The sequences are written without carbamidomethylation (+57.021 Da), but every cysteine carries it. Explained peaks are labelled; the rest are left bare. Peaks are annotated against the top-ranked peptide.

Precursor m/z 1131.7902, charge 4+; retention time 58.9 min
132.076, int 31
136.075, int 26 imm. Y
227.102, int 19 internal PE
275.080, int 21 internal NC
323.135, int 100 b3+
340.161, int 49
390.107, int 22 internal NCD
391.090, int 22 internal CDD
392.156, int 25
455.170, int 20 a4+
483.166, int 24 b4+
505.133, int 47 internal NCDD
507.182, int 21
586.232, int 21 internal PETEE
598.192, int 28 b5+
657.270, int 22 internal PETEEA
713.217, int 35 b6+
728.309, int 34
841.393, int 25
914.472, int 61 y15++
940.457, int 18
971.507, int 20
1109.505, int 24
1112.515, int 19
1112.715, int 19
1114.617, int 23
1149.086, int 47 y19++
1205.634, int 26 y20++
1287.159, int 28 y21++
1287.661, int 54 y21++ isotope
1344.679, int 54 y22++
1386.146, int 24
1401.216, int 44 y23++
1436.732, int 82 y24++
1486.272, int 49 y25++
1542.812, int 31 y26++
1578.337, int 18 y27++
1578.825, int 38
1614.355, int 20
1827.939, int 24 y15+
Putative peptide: [-17.0265]-QPNCDDPETEEAALVAIDYINQNLPWGYKHTLNQIDEVK
Probability correct: 0.90
Other possibilities: none found
Molecular formula: C199H299N51O68S; Calculated monoisotopic mass: 4523.1227 Da; Protein match: Alpha-2-HS-glycoprotein (AHSG, P02765); Protein positions: 29-67; Organism: Homo sapiens; Precursor neutral mass: 4523.132 Da

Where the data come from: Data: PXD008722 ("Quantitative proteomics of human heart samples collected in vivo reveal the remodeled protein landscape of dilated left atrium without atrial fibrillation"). Sample organism: Homo sapiens. The peptides come from proteins digested with trypsin. Fragmentation: HCD; instrument: Q Exactive.